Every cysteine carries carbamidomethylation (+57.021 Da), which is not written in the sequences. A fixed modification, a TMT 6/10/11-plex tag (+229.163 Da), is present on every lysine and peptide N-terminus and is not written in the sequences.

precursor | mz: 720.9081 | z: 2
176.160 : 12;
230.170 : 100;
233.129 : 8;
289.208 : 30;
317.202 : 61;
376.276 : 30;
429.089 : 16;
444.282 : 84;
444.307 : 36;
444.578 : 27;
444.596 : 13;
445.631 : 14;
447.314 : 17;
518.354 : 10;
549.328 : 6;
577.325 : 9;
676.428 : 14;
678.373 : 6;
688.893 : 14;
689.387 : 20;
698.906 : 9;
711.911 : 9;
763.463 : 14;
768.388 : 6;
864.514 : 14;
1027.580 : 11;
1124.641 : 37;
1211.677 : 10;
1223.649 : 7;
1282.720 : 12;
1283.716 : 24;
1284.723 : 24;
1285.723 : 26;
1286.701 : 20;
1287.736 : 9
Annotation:
289.208,a1
317.202,b1
376.276,y1
447.314,y2
518.354,y3
549.328,a3
577.325,b3
676.428,y5
678.373,b4
711.911,precursor-H2O^2
763.463,y6
864.514,y7
1027.580,y8
1124.641,y9
Interpretation: SPYTSGTAAK (high, 99%)
PTMs: only the fixed ones; Chemical formula: C58[13C]8H107N13[15N]2O20; Error: -0.7 ppm; Matched intensity: 35%; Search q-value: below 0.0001

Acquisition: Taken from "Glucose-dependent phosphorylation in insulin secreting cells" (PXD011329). In terms of species, the sample is from Rattus norvegicus. Sample conditions: strain: INS-1E; material: cell lysate; medium: Krebs-Ringer bicarbonate HEPES buffer; multiplexed conditions: high glucose 16.7 mM and low glucose 2.5 mM at 5, 30 and 60 min. Digest: trypsin. Mass spectrometer used: LTQ Orbitrap Elite.